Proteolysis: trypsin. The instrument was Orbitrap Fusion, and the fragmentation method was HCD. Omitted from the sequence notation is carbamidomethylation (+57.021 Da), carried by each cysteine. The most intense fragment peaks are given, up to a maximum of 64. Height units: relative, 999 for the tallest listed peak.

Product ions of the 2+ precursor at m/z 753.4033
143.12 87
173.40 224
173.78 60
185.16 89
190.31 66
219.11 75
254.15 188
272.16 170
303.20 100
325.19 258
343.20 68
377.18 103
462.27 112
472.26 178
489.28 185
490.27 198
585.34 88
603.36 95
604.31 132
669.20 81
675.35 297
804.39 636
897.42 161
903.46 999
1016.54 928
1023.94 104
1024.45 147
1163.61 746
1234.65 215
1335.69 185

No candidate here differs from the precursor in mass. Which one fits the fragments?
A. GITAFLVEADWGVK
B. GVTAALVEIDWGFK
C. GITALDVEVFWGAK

Select A (GITAFLVEADWGVK). Per candidate, the matched b and y ions number 14 for A, 1 for B and 5 for C.

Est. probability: 99%
Fragment matches: 903.46 y8, 1016.54 y9, 1163.61 y10, 804.39 y7, 675.35 y6, 325.19 b4-H2O, 1234.65 y11, 490.27 b5, 254.15 b3-H2O, 489.28 y4, 1335.69 y12, 472.26 b5-H2O, 272.16 b3, 604.31 y5, 462.27 a5, 303.20 y3, 603.36 b6, 585.34 b6-H2O, 143.12 a2, 343.20 b4